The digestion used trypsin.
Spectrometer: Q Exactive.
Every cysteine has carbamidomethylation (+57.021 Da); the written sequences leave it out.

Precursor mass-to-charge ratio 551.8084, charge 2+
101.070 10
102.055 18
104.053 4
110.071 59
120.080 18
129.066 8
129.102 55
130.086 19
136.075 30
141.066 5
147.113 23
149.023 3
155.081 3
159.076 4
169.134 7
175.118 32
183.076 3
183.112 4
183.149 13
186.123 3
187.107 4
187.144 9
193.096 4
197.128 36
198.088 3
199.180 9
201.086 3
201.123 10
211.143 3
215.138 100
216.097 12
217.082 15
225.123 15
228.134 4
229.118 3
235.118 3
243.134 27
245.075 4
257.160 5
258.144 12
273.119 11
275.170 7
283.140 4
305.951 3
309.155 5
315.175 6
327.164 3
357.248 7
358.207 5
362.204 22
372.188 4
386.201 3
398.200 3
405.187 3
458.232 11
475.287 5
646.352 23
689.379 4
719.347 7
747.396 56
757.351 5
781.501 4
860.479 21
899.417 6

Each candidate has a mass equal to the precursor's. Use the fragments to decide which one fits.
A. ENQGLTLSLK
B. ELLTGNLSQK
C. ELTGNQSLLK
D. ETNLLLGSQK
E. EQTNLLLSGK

Final answer: B, ELLTGNLSQK.

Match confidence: 99%
Annotated peaks: 101.070: imm(Q), 102.055: a1, 129.102: y1-H2O, 130.086: y1-NH3, 141.066: internal TG-H2O, 147.113: y1, 159.076: internal TG, 183.112: internal LS-H2O, 198.088: internal SQ-H2O, 201.123: internal LS, 215.138: a2, 216.097: internal SQ, 225.123: b2-H2O, 228.134: internal NL, 243.134: b2, 257.160: y2-H2O, 258.144: y2-NH3, 273.119: internal TGN, 275.170: y2, 362.204: y3, 372.188: internal GNLS, 386.201: internal LTGN, 475.287: y4, 646.352: y6, 747.396: y7, 860.479: y8